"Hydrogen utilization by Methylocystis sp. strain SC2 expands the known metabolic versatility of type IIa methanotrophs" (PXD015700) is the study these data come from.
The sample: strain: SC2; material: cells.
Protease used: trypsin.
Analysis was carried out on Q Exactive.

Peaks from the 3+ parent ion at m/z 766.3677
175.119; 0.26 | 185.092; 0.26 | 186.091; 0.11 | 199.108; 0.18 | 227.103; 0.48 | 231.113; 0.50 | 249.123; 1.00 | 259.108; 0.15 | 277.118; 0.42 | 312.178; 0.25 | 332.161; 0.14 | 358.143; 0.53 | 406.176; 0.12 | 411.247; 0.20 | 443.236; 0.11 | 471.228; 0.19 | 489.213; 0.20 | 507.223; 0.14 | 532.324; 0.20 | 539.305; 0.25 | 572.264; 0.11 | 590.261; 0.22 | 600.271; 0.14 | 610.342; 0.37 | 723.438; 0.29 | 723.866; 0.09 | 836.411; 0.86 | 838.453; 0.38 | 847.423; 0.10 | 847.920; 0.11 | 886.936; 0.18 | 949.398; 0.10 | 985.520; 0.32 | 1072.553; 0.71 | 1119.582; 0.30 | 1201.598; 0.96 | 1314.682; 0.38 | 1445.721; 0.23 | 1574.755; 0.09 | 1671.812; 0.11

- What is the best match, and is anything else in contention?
  EFFSLPEM(ox)IDSFDLAQVHR, 0.98

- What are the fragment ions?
  175.12	y1
199.11	internal PE-CO
227.10	internal PE
249.12	a2
259.11	b2-H2O
277.12	b2
312.18	y2
406.18	b3-H2O
411.25	y3
539.31	y4
610.34	y5
838.45	y7
985.52	y8
1072.55	y9

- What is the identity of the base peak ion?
  The peak at m/z 249.123 belongs to a2, i.e. the first 2 residues (EF), charge 1+, minus CO.